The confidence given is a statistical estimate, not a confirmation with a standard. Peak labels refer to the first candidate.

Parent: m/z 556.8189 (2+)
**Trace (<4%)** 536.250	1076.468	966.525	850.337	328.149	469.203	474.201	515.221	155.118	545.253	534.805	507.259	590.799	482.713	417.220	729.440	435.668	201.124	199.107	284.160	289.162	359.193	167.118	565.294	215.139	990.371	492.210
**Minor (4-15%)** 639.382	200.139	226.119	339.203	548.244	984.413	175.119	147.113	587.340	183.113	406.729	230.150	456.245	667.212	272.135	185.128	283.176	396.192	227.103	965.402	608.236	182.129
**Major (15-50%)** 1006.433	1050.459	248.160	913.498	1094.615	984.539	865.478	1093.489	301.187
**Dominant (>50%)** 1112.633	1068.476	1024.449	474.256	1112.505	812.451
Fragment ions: 147.113 -> y1 +K, 248.160 -> y2 +T, 474.256 -> y4 +PE, 587.340 -> y5 +I, 812.451 -> y7 +PQ, 406.729 -> y7²⁺, 913.498 -> y8 +T, 984.539 -> y9 +A, 200.139 -> b2 +KA, 301.187 -> b3 +T, 639.382 -> b6 +PQI, 865.478 -> b8 +PE, 966.525 -> b9 +T, 230.150 -> y2-H2O, 359.193 -> y3-H2O, 456.245 -> y4-H2O, 182.129 -> b2-H2O, 183.113 -> b2-NH3, 283.176 -> b3-H2O, 284.160 -> b3-NH3, 1112.633 -> parent, 328.149 -> int PET, 339.203 -> int PQI, 565.294 -> int PQIPE
Proposed peptide: KATPQIPETK
Confidence: 0.99
Modified residues: none
Explained intensity: 49%
Bond coverage: 7 of 9
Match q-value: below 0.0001
Protein match: Myb-binding protein 1A (Mybbp1a, Q7TPV4)
Organism: Mus musculus
Order not fixed by the main ion series: P4-Q5, P7-E8

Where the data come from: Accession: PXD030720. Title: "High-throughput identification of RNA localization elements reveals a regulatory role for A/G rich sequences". Source organism: Mus musculus. Enzyme used for proteolysis: trypsin. Source instrument: Q Exactive HF. Peaks come from MaxQuant's processed lists, in which most multiply charged fragments are given as 1+.